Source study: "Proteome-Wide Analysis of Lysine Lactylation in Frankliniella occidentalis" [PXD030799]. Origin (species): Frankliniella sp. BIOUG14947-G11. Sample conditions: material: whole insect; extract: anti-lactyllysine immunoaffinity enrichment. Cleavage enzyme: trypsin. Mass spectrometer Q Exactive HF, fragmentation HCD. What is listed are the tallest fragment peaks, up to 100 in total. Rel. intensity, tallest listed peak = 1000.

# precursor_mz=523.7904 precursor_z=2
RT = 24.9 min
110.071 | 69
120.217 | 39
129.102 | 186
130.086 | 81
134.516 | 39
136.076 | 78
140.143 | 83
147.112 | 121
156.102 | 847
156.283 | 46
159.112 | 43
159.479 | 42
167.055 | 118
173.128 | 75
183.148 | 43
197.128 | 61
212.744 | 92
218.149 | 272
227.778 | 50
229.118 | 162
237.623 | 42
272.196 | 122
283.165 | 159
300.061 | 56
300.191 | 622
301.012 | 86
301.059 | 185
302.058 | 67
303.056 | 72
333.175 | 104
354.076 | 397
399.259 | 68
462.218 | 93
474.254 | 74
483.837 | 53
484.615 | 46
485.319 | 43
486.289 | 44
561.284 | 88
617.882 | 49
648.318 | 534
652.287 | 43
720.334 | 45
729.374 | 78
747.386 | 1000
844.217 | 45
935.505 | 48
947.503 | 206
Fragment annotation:
129.10  y1-18
130.09  y1-17
147.11  y1
218.15  y2
229.12  int. VE
272.20  a2
283.17  b2-17
300.19  b2
333.18  y3
399.26  b3
462.22  y4
474.25  y8^2+
486.29  b4
561.28  y5
648.32  y6
729.37  y7-18
747.39  y7
947.50  y8
Likeliest peptide: VK(lac)VSVEDAK, probability 90%
Precursor mass error: +0.7 ppm
Source protein: Dihydrolipoyl dehydrogenase (LOC113213499, A0A9C6WWR8)
Location: 287-295
Residues whose order the peaks leave open: none